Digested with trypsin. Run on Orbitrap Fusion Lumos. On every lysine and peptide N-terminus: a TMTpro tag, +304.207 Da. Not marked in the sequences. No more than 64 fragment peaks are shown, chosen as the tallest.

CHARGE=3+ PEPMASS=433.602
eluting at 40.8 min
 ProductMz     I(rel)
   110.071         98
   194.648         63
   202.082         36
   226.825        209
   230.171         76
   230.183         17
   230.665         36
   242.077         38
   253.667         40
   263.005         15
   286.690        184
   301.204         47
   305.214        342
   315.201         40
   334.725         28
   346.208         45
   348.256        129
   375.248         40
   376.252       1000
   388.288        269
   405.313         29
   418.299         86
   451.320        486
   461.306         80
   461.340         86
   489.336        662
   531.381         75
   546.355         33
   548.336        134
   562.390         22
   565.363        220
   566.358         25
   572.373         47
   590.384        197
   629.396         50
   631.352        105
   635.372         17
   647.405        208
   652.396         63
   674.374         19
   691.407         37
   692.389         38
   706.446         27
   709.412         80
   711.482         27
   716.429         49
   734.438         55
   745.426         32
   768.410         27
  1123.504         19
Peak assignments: 451.32 y1 +K, 565.36 y2 +N, 652.40 y3 +S, 709.41 y4 +G, 376.25 b1 +A, 489.34 b2 +I, 590.38 b3 +T, 647.41 b4 +G, 734.44 b5 +S, 548.34 y2-17, 635.37 y3-17, 691.41 y4-18, 692.39 y4-17, 346.21 y4-18^2, 572.37 b3-18, 629.40 b4-18, 716.43 b5-18, 348.26 a1, 461.34 a2, 562.39 a3, 706.45 a5, 202.08 int SN, 305.21 tag ion
Candidate: AITGSNK, probability 99%
Modifications: only the fixed ones | Calculated mass: 1297.7851 Da | Share of listed intensity explained: 70% | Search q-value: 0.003 | Stretches of unproven order: none